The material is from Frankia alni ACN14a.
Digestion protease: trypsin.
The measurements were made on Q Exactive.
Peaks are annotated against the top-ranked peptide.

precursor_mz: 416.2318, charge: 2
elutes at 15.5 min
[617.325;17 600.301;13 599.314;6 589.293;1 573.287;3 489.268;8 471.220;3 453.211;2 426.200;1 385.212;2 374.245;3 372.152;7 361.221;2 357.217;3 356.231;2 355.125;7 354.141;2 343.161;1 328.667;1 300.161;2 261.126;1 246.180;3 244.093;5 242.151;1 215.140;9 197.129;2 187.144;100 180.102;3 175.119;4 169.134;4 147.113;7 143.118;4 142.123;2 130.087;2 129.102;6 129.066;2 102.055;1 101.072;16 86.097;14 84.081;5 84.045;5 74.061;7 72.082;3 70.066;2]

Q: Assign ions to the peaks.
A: 147.113: y(1), 246.180: y(2), 374.245: y(3), 489.268: y(4), 617.325: y(5), 215.140: b(2), 129.102: y(1)-H2O, 130.087: y(1)-NH3, 356.231: y(3)-H2O, 357.217: y(3)-NH3, 599.314: y(5)-H2O, 600.301: y(5)-NH3, 300.161: y(5)-H2O^2, 197.129: b(2)-H2O, 74.061: a(1), 187.144: a(2), 242.151: int(LQ), 244.093: int(QD), 343.161: int(DQV), 372.152: int(QDQ), 471.220: int(QDQV), 72.082: V immonium, 84.045: Q-NH3 immonium, 84.081: K-NH3 immonium, 86.097: L/I immonium, 101.072: Q immonium

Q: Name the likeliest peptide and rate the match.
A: TLQDQVK
Conf.: 0.99